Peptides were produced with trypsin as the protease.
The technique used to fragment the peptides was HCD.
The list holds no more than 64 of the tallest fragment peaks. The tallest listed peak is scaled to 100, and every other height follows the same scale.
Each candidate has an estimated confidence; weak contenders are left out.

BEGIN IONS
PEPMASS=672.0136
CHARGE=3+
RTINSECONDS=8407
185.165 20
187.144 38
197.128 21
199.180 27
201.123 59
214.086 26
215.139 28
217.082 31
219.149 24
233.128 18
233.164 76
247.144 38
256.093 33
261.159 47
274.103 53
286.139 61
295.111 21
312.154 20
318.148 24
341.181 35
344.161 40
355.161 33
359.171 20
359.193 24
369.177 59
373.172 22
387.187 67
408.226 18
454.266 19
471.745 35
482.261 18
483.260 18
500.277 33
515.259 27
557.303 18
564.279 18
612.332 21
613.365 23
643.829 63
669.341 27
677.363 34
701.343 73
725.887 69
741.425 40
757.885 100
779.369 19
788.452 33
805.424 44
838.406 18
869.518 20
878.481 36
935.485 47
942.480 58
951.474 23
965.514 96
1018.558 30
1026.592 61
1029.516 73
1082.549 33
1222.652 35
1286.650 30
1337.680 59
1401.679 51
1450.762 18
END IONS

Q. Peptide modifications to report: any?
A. Yes, it carries oxidation on M16.

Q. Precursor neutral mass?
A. 2013.019 Da, calculated as (m/z − 1.00728) × 3.

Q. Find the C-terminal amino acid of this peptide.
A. Arginine, R.

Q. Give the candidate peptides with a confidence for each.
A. IGDTIIDGSISHQLEM(+15.99)LR (confident)

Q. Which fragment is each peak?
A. 757.885 = y13²⁺, 965.514 = y8-CH4SO, 701.343 = y12²⁺, 1029.516 = y8, 725.887 = b14²⁺, 387.187 = b4, 643.829 = y11²⁺, 286.139 = b3, 369.177 = b4-H2O, 201.123 = internal SI, 1337.680 = b13, 942.480 = y7, 274.103 = internal GDT, 1401.679 = y12, 805.424 = y6, 741.425 = y6-CH4SO, 187.144 = internal TI-CO, 878.481 = y7-CH4SO, 1222.652 = y11-CH4SO, 471.745 = y7²⁺, 677.363 = y5, 500.277 = b5, 256.093 = internal GDT-H2O, 217.082 = internal DT, 1286.650 = y11, 215.139 = internal TI, 515.259 = y8²⁺, 669.341 = b13²⁺, 359.193 = a4, 613.365 = y5-CH4SO, 373.172 = internal IDGS, 197.128 = internal TI-H2O, 1450.762 = b14, 564.279 = y4, 483.260 = y8-CH4SO²⁺, 482.261 = b5-H2O